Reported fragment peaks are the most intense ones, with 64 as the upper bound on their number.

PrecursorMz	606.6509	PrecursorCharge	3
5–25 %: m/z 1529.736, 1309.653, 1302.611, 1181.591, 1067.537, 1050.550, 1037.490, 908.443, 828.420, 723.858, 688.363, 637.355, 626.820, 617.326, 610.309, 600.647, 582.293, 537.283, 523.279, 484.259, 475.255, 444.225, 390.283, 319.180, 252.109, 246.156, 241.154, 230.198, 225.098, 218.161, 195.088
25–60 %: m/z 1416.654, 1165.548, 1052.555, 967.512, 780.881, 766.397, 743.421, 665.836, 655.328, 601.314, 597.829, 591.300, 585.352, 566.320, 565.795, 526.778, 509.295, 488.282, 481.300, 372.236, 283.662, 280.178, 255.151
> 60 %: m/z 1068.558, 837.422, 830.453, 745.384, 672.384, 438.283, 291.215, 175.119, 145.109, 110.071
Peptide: no confident match
Observed mass: 1816.931 Da

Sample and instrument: Biological source: Mus musculus. Recorded for this sample: material: sperm; itraq mix: Cmtm4 knockout and wild type. Protease for the digest: trypsin. Instrument | Q Exactive.